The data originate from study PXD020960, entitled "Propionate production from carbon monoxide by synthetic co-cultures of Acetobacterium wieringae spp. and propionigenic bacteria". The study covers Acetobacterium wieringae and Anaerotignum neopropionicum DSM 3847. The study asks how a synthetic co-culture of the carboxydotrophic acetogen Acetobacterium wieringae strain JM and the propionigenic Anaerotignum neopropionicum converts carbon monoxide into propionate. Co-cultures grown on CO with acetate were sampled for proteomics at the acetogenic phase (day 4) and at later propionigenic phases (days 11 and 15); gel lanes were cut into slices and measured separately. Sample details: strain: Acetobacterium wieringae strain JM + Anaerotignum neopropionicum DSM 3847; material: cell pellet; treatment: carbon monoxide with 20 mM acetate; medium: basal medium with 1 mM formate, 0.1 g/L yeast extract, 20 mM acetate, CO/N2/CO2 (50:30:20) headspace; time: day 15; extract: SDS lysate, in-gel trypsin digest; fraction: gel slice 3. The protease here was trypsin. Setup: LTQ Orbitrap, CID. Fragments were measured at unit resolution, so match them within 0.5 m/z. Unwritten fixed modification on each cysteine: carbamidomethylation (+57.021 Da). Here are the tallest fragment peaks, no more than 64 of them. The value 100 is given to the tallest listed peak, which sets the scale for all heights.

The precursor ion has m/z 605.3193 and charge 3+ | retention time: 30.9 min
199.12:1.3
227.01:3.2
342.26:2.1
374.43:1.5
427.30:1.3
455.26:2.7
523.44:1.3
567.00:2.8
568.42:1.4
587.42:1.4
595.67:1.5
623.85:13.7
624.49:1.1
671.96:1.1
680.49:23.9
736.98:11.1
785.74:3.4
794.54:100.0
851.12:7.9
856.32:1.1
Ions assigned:
567.00  y_9 2+
623.85  y_10 2+ +N
680.49  y_11 2+ +I
736.98  y_12 2+ +I
794.54  y_13 2+ +D
851.12  y_14 2+ +L
227.01  b_2 +IL
342.26  b_3 +D
455.26  b_4 +I
568.42  b_5 +I
Plausible peptides:
- ILDIINSNEERDNLR, probability 0.99
PTMs: none
Elemental formula: C75H128N24O28
Monoisotopic mass: 1812.9330 Da
Precursor mass error: +1.7 ppm
Intensity explained: 92%
Backbone bonds with an ion: 6 of 14
Observed mass: 1812.936 Da
Residues whose order the peaks leave open: S7-R15